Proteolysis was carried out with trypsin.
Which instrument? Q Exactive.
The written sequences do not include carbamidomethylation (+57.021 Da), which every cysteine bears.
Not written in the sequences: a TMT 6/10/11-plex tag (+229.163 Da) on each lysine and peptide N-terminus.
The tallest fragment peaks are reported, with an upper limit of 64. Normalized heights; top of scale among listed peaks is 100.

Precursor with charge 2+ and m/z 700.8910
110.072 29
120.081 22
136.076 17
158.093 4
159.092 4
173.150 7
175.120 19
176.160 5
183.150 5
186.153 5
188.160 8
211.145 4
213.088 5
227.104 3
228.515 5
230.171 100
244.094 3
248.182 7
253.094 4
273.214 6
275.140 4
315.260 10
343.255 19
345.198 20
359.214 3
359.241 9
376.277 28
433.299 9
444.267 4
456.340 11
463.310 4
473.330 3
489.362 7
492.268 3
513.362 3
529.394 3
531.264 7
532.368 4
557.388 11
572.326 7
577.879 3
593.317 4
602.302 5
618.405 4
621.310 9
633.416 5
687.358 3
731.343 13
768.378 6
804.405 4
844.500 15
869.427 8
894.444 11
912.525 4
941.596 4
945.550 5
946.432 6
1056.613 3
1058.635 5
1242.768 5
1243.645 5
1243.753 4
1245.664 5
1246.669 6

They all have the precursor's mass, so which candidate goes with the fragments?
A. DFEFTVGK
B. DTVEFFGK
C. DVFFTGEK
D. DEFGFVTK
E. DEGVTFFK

Candidate A. Totals of matched b and y ions: 9 for A, 4 for B, 4 for C, 4 for D and 4 for E.

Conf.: 0.99
Ions assigned: tag ion 230.171 | y1 376.277 | immonium F 120.081 | b1 345.198 | b3 621.310 | y2 433.299 | b5 869.427 | b4 768.378 | y4 633.416 | a3 593.317 | y3 532.368 | b2 492.268